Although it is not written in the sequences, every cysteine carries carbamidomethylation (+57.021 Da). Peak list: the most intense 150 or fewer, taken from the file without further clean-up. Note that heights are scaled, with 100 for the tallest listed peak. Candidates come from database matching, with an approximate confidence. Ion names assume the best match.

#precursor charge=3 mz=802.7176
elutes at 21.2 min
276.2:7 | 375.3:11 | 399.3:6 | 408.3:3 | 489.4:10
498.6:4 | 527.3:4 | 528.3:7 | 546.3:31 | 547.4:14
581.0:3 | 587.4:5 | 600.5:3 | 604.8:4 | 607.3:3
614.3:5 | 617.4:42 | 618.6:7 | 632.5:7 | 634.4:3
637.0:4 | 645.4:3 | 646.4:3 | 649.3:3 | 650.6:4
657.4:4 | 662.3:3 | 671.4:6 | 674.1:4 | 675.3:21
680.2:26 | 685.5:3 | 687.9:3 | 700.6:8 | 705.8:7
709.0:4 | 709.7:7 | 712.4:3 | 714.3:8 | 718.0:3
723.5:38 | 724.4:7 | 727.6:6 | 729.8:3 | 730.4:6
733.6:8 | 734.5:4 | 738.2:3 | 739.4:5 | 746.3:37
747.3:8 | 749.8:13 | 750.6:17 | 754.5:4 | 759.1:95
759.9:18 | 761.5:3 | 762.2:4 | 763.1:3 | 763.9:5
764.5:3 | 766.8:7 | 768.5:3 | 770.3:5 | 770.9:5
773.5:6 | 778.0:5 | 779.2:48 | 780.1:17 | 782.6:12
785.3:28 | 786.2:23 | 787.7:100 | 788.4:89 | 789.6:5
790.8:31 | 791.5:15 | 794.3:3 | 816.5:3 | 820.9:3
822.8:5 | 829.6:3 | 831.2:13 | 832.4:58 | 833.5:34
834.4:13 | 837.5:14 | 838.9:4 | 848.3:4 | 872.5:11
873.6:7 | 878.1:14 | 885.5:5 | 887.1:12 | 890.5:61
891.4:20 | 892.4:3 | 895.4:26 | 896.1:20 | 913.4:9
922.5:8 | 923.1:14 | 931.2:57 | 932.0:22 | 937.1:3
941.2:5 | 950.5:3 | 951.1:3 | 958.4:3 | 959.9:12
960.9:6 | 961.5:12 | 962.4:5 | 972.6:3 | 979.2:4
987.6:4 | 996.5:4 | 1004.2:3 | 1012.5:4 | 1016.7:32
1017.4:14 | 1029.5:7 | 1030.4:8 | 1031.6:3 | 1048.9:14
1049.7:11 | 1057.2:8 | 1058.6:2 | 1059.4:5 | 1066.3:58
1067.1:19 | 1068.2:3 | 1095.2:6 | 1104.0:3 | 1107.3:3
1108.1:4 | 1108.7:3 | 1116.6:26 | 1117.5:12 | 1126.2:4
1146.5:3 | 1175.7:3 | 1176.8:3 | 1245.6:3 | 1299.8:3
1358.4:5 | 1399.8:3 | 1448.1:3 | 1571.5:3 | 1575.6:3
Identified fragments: y2 +TR (276.2) | y3 +V (375.3) | y4 +N (489.4) | y5 +G (546.3) | y6 +A (617.4) | y7 +E (746.3) | y9 +GS (890.5) | y10 +A (961.5) | y14(2+) (675.3) | y15(2+) +E (739.4) | y17(2+) +VP (837.5) | y18(2+) +V (887.1) | b8 (832.4) | b10 +PE (1058.6) | b14(2+) (723.5) | b15(2+) +A (759.1) | b17(2+) +GS (831.2) | b18(2+) +E (895.4) | b19(2+) +A (931.2) | b21(2+) +GN (1016.7) | b22(2+) +V (1066.3) | b23(2+) +T (1116.6) | y5-H2O (528.3) | y18-H2O(2+) (878.1) | b14-H2O(2+) (714.3) | b15-H2O(2+) (749.8) | b13(2+) or y20(3+) (680.2) | b16(2+) or y16(2+) (787.7) | y5 13C (547.4) | y6 13C (618.6) | y7 13C (747.3) | y9 13C (891.4) | y10 13C (962.4)
ID: AEAPQHVVPEGDQSAGSEAGNVTR
How sure: near certain, 99%
Calculated mass: 2405.1207 Da; Precursor error: +4.2 ppm; Matched intensity: 50%; Species: Trypanosoma brucei; Neutral mass: 2405.131 Da; Cleavage: one end was not made by the enzyme; Order not shown by the fragments: A1-H6, G11-S14, G16-S17

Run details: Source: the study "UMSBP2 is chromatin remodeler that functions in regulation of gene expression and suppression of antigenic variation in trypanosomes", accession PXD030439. This sample is of Trypanosoma brucei origin. The protease here was trypsin. Measured on LTQ Orbitrap (CID). MS2 resolution: low (0.5 m/z tolerance).